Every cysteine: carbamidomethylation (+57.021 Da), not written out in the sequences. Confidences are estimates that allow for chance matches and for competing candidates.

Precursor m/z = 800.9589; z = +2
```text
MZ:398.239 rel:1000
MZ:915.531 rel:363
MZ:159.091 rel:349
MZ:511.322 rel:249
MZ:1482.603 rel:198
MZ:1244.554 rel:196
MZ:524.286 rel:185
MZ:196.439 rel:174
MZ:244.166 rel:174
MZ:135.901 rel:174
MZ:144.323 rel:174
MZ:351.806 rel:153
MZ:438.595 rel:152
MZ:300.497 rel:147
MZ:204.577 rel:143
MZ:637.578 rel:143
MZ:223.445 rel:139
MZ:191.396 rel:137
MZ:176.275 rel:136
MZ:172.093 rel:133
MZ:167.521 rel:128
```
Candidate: LSWSLVYIQIPGPK
Match confidence: 0.90
Runners-up: none found
Modified residues: none; Elemental formula: C78H121N17O19; Calculated monoisotopic mass: 1599.9025 Da; Precursor mass error: +0.5 ppm; Explained intensity: 46%; Protein match: Neoverrucotoxin subunit beta-like (LOC115571480, A0A671Y352); Organism: Sparus aurata; Measured neutral mass: 1599.903 Da; Order not shown by the fragments: L1-V6, Y7-Q9, P11-G12, P13-K14
Assignments:
398.239	y(4)
915.531	y(8)
159.091	imm. W
511.322	y(5)
244.166	y(2)

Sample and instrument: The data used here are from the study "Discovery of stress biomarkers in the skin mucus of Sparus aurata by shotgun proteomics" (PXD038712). Species sampled: Sparus aurata. Sample details: material: skin mucus; treatment: hypoxia. Cleaved with trypsin. Acquired on Q Exactive.